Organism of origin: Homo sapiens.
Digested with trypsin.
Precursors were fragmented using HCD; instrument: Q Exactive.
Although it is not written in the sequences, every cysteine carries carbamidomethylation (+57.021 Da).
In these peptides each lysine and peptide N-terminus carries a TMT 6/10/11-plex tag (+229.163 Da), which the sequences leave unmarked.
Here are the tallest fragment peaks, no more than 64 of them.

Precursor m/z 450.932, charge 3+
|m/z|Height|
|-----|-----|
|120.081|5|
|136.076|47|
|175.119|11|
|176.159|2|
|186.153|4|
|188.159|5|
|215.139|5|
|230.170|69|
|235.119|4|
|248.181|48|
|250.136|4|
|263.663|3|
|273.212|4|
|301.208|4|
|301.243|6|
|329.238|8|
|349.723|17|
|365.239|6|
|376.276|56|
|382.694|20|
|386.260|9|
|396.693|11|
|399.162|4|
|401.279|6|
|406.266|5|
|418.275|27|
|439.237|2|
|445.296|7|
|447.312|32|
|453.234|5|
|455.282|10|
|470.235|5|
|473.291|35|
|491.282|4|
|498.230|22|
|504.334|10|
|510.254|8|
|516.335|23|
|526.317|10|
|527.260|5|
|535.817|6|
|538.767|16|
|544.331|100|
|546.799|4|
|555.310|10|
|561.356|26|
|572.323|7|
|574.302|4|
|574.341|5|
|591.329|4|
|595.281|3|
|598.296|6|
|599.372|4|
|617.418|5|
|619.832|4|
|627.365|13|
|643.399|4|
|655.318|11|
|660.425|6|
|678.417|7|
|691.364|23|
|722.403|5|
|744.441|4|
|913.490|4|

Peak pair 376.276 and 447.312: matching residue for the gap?
The difference is 71.036, which corresponds to alanine (A), residue mass 71.037.

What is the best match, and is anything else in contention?
VGSAM[+15.9949]VNAK
P(correct): 99%

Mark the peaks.
230.170 whole tag, 301.243 a1+, 329.238 b1+, 376.276 y1+, 386.260 b2+, 445.296 a3+, 447.312 y2+, 455.282 b3-H2O+, 473.291 b3+, 516.335 a4+, 526.317 b4-H2O+, 544.331 b4+, 561.356 y3+, 627.365 b5-CH4SO+, 643.399 y4-NH3+, 660.425 y4+, 691.364 b5+